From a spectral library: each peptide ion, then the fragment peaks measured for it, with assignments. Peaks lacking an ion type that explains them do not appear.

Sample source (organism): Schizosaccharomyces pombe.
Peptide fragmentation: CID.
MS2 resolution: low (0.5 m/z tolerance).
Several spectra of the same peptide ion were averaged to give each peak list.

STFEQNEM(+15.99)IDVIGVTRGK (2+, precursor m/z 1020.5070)
461.30	20 (y4)
617.40	71 (y6)
618.40	21 (y6 iso1)
730.50	45 (y7)
731.60	16 (y7 iso1)
819.30	10 (b7-NH3)
829.60	100 (y8)
830.60	33 (y8 iso1)
944.60	68 (y9)
945.60	21 (y9 iso1)
1057.70	20 (y10)
1058.60	13 (y10 iso1)
1096.50	7 (b9)
1204.70	19 (y11)
1205.70	8 (y11 iso1)
1211.50	9 (b10)
1293.50	8 (b11-NH3)
1333.70	12 (y12)
1334.70	11 (y12 iso1)
1423.60	7 (b12)
1447.70	14 (y13)
1448.70	14 (y13 iso1)
Assignment confidence: 0.99

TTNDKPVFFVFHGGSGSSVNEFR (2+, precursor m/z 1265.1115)
895.40	6 (y8)
985.70	13 (y18++)
1033.30	4 (b9-NH3)
1039.30	9 (y10)
1049.70	100 (y19++)
1079.50	4 (y11-NH3)
1096.40	35 (y11)
1097.50	23 (y11 iso1)
1149.50	12 (b10)
1150.40	10 (b10 iso1)
1164.20	7 (y21++)
1216.40	6 (y12-NH3)
1233.50	46 (y12)
1234.30	28 (y12 iso1)
1380.40	50 (y13)
1433.70	18 (b12)
1434.60	15 (b12 iso1)
1479.60	16 (y14)
1480.60	14 (y14 iso1)
1626.60	18 (y15)
1627.60	12 (y15 iso1)
1691.50	5 (b16)
1773.80	11 (y16)
1774.70	13 (y16 iso1)
1969.80	27 (y18)
1970.90	29 (y18 iso1)
Assignment confidence: 0.99